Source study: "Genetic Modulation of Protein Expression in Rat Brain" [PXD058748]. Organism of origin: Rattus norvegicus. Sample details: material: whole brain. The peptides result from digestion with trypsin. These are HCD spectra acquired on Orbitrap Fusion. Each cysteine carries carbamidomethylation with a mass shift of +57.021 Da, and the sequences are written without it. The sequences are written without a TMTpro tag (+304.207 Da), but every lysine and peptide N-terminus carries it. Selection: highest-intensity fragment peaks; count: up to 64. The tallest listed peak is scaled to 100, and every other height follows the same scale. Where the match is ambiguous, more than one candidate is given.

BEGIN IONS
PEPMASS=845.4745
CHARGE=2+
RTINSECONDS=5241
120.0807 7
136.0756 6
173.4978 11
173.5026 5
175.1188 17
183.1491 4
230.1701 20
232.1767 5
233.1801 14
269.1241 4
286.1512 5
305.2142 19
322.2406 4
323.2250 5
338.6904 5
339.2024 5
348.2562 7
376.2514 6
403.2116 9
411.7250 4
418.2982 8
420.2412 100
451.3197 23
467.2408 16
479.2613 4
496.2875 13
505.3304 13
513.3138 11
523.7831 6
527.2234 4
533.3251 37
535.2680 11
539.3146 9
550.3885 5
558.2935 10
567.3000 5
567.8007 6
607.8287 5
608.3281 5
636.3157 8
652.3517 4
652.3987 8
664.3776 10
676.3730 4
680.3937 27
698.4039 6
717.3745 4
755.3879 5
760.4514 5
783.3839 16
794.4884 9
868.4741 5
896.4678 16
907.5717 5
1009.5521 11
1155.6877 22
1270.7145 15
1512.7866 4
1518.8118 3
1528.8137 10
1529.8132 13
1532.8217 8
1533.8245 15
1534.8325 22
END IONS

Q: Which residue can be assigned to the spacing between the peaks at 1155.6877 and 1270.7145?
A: The match is aspartate (D): gap 115.0268, residue mass 115.0269.

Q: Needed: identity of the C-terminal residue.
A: R, that is, arginine.

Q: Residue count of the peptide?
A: Number of residues: 12.

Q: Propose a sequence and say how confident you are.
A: DDTFLLPAPLQR [very high]

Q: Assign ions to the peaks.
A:
imm(F)	120.0807
y1+	175.1188
y2-NH3+	286.1512
cleaved tag	305.2142
PLQ internal	339.2024
b1+	420.2412
y4-NH3+	496.2875
y4+	513.3138
b2+	535.2680
b3+	636.3157
y6-NH3+	664.3776
a4+	755.3879
b4+	783.3839
y7+	794.4884
a5+	868.4741
b5+	896.4678
y8+	907.5717
b6+	1009.5521
y10+	1155.6877
y11+	1270.7145

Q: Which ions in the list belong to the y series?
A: y1, y4, y7, y8, y10 and y11.

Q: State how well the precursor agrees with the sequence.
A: Compared with the calculated m/z (845.4784), the error amounts to -4.6 ppm.

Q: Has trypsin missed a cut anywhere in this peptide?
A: Count: 0.